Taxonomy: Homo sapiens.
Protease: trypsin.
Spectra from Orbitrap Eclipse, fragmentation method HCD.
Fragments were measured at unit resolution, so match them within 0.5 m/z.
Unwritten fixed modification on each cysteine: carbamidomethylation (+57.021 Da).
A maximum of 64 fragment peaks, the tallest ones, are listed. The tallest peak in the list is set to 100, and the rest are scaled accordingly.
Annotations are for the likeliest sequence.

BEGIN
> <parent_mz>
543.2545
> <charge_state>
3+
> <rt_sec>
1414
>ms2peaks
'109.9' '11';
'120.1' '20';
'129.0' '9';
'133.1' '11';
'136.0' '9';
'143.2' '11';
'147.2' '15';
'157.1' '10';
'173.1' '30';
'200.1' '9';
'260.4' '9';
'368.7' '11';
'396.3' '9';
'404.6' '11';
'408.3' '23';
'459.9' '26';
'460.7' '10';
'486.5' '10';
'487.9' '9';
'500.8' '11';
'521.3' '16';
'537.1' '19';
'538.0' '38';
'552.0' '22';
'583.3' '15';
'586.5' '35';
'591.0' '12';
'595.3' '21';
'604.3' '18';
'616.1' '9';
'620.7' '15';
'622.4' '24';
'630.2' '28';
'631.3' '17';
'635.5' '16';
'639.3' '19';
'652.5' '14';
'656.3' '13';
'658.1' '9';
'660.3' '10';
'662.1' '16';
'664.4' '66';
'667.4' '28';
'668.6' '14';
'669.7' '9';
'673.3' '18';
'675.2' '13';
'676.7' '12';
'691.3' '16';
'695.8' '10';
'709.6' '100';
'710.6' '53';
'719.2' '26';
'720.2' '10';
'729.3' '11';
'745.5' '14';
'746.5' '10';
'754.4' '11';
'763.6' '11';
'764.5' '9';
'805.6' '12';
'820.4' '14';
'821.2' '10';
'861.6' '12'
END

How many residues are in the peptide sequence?
15 residues long.

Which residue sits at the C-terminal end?
Residue: lysine (K).

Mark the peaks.
147.2: y1 | 157.1: b2-H2O | 408.3: y4 | 521.3: y5 | 622.4: y6 | 660.3: b6 | 709.6: y7 | 710.6: y7 isotope | 820.4: b7

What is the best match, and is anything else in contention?
SSVQEECVSTISSSK (high, 99%)